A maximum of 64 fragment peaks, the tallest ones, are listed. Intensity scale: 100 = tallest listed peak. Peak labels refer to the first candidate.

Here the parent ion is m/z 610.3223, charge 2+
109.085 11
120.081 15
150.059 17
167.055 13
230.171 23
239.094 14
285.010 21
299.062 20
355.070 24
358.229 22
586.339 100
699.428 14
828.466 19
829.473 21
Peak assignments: 150.06 is y1, 358.23 is b1, 586.34 is b3, 699.43 is b4, 828.47 is b5, 230.17 is tag ion
Leading candidate: [TMT6plex]-QLDIELEM (near certain, 99%)
Share of listed intensity explained: 58%
Bonds covered: 5 of 7
From protein: Fumarylacetoacetase isoform X1 (fah, A0AC58FY41)
Position in protein: 196-203
Residues the ladder does not order: L2-D3, L6-E7

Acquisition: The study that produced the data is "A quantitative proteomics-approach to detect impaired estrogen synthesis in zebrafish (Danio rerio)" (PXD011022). Organism(s): Danio rerio. Zebrafish were exposed for 21 days to the aromatase inhibitor fadrozole at 0, 0.1, 1 and 10 µg/L in a fish short-term reproduction assay to link aromatase inhibition with reproductive effects. Liver and gonad proteomes of each sex were quantified by TMT-6plex, with the dose groups and replicates pooled into one multiplexed run per tissue. Conditions of this sample: material: liver; time: 21 days exposure. Digestion enzyme: trypsin. Spectra from Q Exactive.